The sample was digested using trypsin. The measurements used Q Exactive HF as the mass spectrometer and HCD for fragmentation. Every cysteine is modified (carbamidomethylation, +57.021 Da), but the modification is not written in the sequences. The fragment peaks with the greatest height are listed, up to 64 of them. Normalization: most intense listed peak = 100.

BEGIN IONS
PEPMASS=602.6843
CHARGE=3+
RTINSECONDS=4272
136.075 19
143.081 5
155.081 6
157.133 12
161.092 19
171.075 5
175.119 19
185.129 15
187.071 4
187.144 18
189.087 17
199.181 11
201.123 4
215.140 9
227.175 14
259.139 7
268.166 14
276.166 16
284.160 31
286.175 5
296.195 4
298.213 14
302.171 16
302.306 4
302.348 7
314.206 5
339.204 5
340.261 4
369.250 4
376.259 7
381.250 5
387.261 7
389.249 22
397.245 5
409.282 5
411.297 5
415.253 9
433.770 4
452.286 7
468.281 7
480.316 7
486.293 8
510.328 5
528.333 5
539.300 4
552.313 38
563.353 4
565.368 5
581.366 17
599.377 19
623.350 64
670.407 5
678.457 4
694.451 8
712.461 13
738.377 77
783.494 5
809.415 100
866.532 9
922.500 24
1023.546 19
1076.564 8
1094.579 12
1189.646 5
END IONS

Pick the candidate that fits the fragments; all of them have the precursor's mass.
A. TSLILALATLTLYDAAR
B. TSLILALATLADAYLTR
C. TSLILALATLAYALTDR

B
Compare the matched b and y ions: 12 for A, 17 for B and 13 for C.

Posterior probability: 99%
Peak labels: {"immonium Y": 136.075, "int(LA-CO)": 157.133, "a2": 161.092, "b2-H2O": 171.075, "y1": 175.119, "int(LA)": 185.129, "int(AD)": 187.071, "int(TL-CO)": 187.144, "b2": 189.087, "int(LI-CO)": 199.181, "int(SL)": 201.123, "int(TL)": 215.140, "int(LI)": 227.175, "y2-NH3": 259.139, "int(LAT-H2O)": 268.166, "y2": 276.166, "b3-H2O": 284.160, "int(LAT)": 286.175, "int(SLI-H2O)": 296.195, "int(ILA)": 298.213, "b3": 302.171, "int(SLI)": 314.206, "int(LIL)": 340.261, "int(LALA)": 369.250, "a4": 387.261, "y3": 389.249, "b4-H2O": 397.245, "int(LILA)": 411.297, "b4": 415.253, "b5-H2O": 510.328, "b5": 528.333, "y4": 552.313, "b6-H2O": 581.366, "b6": 599.377, "y5": 623.350, "b7-H2O": 694.451, "b7": 712.461, "y6": 738.377, "b8": 783.494, "y7": 809.415, "b9-H2O": 866.532, "y8": 922.500, "y9": 1023.546, "y10-H2O": 1076.564, "y10": 1094.579, "y11-H2O": 1189.646}